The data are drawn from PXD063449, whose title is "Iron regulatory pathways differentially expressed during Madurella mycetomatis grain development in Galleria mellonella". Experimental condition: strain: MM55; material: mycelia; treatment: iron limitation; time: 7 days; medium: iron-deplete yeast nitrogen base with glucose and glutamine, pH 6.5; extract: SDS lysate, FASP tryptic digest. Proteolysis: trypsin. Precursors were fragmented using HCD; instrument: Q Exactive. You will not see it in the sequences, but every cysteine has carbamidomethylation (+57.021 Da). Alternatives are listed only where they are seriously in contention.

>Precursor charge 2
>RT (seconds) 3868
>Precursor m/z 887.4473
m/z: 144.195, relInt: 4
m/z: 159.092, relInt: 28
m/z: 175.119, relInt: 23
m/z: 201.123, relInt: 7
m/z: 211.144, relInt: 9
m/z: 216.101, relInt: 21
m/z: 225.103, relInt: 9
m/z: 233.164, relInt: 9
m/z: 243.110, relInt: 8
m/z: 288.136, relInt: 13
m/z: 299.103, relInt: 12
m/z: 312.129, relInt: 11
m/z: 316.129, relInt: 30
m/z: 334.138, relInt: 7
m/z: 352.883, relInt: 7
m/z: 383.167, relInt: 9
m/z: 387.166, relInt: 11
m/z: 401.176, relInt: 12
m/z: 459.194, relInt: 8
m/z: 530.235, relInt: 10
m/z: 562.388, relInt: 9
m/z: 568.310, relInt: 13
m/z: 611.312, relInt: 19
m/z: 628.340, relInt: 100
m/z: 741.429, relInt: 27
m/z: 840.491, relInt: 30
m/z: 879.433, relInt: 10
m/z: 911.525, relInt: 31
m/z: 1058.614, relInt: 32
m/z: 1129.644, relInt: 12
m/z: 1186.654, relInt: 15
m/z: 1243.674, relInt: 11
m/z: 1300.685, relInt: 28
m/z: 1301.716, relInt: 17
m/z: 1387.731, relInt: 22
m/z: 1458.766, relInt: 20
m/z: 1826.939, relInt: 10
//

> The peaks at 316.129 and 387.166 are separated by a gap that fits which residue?
Between the peaks lies a gap of 71.037, matching alanine (A), for which the residue mass is 71.037.

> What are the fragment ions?
mz,ion
175.119,y1 +R
628.340,y5
741.429,y6 +I
840.491,y7 +V
911.525,y8 +A
1129.644,y10 +AF
1186.654,y11 +G
1243.674,y12 +G
1300.685,y13 +G
1387.731,y14 +S
1458.766,y15 +A
316.129,b2 +WE
387.166,b3 +A
401.176,y3-17
611.312,y5-17
288.136,a2
211.144,internal-IP
243.110,internal-GGGA
159.092,immonium W

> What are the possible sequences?
WEASGGGAFAVIPLNER - 99%

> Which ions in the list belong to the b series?
b2 and b3.

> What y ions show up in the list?
y1, y5, y6, y7, y8, y10, y11, y12, y13, y14 and y15.

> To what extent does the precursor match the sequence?
Computed m/z 887.4496, giving -2.6 ppm error.

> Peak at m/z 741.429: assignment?
The signal at m/z 741.429 corresponds to y6, namely the last 6 residues (IPLNER), charge 1+.